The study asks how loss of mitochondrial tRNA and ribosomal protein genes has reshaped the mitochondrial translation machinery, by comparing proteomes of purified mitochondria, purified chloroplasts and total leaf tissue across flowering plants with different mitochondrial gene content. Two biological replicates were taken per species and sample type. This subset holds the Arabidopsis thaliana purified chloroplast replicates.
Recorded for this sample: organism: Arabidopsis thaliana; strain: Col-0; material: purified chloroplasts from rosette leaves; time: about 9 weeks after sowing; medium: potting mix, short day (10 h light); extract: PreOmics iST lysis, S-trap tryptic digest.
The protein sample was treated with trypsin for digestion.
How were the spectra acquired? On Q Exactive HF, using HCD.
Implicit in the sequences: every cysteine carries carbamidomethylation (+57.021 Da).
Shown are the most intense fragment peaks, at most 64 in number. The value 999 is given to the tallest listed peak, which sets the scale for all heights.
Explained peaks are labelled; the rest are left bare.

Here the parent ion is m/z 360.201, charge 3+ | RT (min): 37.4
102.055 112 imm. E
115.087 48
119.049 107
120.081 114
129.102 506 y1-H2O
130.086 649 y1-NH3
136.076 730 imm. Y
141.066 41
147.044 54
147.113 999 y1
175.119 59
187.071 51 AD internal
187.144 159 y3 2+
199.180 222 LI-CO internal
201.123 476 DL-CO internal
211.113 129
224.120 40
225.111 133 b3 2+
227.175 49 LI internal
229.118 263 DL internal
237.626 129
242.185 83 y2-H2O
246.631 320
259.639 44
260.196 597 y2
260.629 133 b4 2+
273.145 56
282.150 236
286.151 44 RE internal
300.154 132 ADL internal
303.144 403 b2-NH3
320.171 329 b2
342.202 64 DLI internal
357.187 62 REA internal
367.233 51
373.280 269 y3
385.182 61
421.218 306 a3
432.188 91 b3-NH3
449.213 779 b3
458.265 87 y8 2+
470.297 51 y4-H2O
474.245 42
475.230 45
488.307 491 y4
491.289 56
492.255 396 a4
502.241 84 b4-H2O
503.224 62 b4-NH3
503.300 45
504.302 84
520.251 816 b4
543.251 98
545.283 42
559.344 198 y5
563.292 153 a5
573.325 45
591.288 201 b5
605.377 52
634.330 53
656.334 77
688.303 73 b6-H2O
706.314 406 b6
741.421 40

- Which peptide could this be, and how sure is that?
  - YREAADLIK [confident]

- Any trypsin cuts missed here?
  Number missed: 1, directly after R2.

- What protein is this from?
  Ribulose bisphosphate carboxylase/oxygenase activase, chloroplastic (RCA, P10896, Arabidopsis thaliana), residues 210 to 218 (other genes whose proteins hold it: 1).

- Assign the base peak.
  m/z 147.113 represents y1, namely the last residue (K), charge 1+.

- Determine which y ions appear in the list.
  y1, y2, y3, y4, y5 and y8.